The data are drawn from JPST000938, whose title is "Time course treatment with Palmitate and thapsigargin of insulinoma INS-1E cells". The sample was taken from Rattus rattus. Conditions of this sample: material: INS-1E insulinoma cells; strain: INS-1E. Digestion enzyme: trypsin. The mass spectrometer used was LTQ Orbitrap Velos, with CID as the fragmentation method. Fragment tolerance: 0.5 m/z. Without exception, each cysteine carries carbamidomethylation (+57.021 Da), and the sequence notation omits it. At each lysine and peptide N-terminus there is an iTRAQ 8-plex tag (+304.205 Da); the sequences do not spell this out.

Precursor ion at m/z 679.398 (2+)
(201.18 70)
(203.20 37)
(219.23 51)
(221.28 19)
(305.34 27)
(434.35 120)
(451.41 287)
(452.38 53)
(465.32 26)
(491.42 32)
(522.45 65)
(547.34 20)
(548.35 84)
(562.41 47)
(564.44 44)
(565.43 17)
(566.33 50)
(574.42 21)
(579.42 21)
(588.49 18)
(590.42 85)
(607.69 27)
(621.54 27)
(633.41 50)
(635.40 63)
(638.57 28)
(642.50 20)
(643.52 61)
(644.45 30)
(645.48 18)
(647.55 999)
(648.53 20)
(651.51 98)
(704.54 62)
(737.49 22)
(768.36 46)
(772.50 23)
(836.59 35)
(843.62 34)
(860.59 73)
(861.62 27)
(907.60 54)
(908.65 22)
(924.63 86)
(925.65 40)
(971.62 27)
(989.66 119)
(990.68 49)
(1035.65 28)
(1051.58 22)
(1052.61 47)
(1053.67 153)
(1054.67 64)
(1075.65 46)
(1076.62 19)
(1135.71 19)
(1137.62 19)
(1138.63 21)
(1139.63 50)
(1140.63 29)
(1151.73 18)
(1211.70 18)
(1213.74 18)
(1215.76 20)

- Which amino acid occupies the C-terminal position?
  Lysine, i.e. K.

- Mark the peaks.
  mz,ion
451.41,y1
522.45,y2
621.54,y3
924.63,y6
434.35,b1
491.42,b2
590.42,b3
737.49,b4
836.59,b5
562.41,a3
452.38,y1+i
925.65,y6+i

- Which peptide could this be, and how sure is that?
  EGVM(ox)VAK
Posterior probability: 99%

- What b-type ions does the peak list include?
  b1, b2, b3, b4 and b5.